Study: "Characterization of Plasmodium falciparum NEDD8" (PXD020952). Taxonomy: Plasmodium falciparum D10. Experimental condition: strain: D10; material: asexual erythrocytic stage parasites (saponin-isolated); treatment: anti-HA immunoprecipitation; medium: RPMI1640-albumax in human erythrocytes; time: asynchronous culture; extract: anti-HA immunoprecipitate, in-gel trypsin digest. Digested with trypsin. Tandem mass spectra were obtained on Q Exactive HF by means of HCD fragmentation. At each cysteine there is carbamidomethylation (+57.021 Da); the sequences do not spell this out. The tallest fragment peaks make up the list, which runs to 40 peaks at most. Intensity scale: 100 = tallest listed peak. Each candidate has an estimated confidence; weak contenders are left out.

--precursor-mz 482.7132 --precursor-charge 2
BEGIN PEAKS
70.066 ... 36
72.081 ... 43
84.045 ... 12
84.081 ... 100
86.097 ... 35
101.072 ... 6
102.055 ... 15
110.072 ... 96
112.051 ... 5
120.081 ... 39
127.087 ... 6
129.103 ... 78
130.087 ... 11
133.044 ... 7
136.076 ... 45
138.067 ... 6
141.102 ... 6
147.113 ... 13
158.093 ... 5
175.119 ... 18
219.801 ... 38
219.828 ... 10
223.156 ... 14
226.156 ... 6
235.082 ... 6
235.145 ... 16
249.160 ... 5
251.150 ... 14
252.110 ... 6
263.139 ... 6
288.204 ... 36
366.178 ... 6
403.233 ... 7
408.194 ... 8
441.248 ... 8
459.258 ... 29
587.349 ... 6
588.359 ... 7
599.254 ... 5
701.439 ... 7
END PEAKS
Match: HLDYCEK
Reliability: fairly confident, 85%
Alternatives: other (doubtful, 15%)
Elemental formula: C41H61N11O14S | Matched intensity: 55% | Cleavages seen: 3 of 6 | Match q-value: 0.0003 | Source protein: 60S ribosomal protein L2 (PF3D7_0516900, Q8I3T9) | Protein positions: 31-37 | Taxon: Plasmodium falciparum | Measured neutral mass: 963.412 Da | Residues whose order the peaks leave open: H1-L2, Y4-E6
What each peak is: immonium E-H2O at 84.045 | immonium K-NH3 at 84.081 | immonium L/I at 86.097 | immonium E at 102.055 | immonium H at 110.072 | y1-H2O at 129.103 | y1-NH3 at 130.087 | immonium C(cam) at 133.044 | immonium Y at 136.076 | y1 at 147.113 | a2 at 223.156 | b2 at 251.150 | b3 at 366.178 | y4 at 599.254